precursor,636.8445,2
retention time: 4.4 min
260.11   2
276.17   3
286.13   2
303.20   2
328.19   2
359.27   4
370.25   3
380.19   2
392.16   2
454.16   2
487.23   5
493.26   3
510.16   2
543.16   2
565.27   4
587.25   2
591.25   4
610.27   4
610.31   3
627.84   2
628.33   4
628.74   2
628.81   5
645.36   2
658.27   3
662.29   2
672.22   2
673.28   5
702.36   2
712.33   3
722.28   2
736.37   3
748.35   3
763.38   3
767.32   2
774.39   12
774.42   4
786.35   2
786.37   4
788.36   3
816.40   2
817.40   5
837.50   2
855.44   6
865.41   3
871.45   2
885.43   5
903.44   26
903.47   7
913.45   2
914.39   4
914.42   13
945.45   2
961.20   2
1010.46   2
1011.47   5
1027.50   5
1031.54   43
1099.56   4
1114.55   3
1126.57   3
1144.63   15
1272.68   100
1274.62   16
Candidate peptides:
* [Carbamidomethyl]-ALKEEGNDLVK: likely
Identified fragments:
| m/z | ion |
|---|---|
| 359.27 | y3+ +LVK |
| 645.36 | y6+ +GND |
| 774.39 | y7+ +E |
| 903.44 | y8+ +E |
| 1031.54 | y9+ +K |
| 1144.63 | y10+ +L |
| 628.33 | b5+ |
| 914.42 | b8+ +GND |
| 1027.50 | b9+ +L |
| 1126.57 | b10+ +V |
| 885.43 | y8-H2O+ |
| 610.31 | b5-H2O+ |
| 627.84 | parent-H2O++ |
| 1272.68 | parent+ |
| 328.19 | int. DLV |

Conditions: Taxonomy: Mus musculus. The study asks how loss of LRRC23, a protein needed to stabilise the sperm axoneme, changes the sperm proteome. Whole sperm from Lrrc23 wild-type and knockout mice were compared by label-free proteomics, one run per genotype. Sample conditions: material: sperm; genotype: wild type; extract: urea lysate, trypsin digest. Proteolytic enzyme: trypsin. Instrument of acquisition: timsTOF Pro.